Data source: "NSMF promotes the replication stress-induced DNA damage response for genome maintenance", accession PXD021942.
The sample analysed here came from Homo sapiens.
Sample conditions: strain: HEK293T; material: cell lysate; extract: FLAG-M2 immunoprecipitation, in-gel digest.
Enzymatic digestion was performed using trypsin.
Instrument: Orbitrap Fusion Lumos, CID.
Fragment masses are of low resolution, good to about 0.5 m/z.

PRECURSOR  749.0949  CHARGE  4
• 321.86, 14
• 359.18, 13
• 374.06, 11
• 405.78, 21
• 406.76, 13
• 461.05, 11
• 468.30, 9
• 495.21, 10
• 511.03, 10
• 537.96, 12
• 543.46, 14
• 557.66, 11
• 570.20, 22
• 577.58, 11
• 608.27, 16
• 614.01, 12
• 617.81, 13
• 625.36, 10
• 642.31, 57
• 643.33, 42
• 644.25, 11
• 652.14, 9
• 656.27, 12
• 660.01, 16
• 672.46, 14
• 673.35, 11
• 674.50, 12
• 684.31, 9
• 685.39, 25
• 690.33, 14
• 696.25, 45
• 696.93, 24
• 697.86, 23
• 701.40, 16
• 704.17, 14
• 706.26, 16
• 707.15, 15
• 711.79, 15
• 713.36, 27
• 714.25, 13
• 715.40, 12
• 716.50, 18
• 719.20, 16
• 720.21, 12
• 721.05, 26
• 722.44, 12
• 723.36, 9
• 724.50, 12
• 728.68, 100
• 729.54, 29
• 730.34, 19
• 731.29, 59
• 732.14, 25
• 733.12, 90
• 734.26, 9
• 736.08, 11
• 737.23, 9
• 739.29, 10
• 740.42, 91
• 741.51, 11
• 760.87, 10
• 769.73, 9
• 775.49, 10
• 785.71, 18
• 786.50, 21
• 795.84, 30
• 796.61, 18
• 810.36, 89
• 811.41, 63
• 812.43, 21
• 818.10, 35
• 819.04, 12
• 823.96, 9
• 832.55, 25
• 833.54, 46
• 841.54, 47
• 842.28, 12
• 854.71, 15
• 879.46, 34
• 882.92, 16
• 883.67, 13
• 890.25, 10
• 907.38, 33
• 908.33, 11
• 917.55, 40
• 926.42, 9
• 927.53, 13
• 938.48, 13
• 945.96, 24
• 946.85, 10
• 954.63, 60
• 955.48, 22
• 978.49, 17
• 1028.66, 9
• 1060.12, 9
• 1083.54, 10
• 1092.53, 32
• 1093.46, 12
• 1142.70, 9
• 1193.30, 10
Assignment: NGADHLLADAYSGHDGSPEM(+15.99)QPAPQNKR picked at isotope +1
Confidence in the match: probable
Monoisotopic mass: 2991.3529 Da
Backbone bonds with an ion: 13 of 27
Species: Homo sapiens
Order not shown by the fragments: N1-H5, L7-D9, G13-H14, D15-S17, P18-E19, P24-R28
Identified fragments: 642.31 y5, 713.36 y6, 810.36 y7, 938.48 y8, 882.92 y16^2+, 926.42 y17^2+, 696.25 y19^3+, 1193.30 y22^2+, 833.54 y23^3+, 495.21 b5, 608.27 b6, 907.38 b9, 978.49 b10, 711.79 b14^2+, 841.54 b17^2+, 954.63 b19^2+, 917.55 y25^3+ or y17-H2O^2+, 714.25 y6 13C, 908.33 b9 13C